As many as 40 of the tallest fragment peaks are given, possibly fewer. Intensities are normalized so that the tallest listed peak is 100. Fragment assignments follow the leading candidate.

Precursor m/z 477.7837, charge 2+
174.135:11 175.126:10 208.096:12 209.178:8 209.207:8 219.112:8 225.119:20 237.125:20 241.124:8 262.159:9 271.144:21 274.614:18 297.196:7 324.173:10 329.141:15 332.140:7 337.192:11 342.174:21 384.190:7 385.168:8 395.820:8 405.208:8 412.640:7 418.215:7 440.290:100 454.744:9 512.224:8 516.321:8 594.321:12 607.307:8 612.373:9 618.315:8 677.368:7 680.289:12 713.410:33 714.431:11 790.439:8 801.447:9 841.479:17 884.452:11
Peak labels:
440.290	y4
594.321	b6-H2O
612.373	y6
713.410	y7
790.439	b8-H2O
841.479	y8
Possible peptides:
  IQTTAPPVK	almost certain
Chemical formula: C43H75N11O13
Calculated monoisotopic mass: 953.5546 Da
Intensity explained: 33%
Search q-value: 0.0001
Taxon: Rattus norvegicus

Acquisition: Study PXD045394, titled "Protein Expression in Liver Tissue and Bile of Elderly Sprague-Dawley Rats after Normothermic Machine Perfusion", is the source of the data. This one is from Rattus norvegicus. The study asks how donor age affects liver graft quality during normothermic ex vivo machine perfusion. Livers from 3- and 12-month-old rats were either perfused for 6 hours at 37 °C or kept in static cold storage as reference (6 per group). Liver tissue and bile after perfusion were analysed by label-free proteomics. The sample: strain: Sprague-Dawley; material: liver tissue. Digested with trypsin. Instrument used: impact II.